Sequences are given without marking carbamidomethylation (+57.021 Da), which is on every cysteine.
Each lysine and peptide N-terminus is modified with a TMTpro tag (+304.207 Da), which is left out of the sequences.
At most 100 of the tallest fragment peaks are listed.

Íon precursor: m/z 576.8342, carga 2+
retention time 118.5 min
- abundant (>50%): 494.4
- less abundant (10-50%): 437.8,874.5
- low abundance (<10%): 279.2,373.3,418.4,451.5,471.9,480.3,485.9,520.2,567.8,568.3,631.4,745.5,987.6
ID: INVNEIF, probability 0.99
Modified residues: only the fixed ones
Elemental formula: C47[13C]7H86N10[15N]2O15
Monoisotopic mass: 1151.6511 Da
Mass error: +2.4 ppm
Intensity explained: 40%
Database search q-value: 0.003
Cleavage: one end was not made by the enzyme
Residues whose order the peaks leave open: N2-V3
Fragment assignments: b5 874.5; b5²⁺ 437.8; y2 279.2; parent-H2O²⁺ 567.8; b3 631.4; b6 987.6; b1 418.4; b4 745.5

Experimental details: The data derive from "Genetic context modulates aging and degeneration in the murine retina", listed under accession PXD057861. Species sampled: Mus musculus. Recorded for this sample: material: retina; mixed conditions: nine mouse strains at 4, 12 and 18 months, both sexes, plus pooled carrier channel. Protein digestion was performed with trypsin. Acquired on Orbitrap Eclipse with CID. Fragment m/z values are accurate only to about 0.5.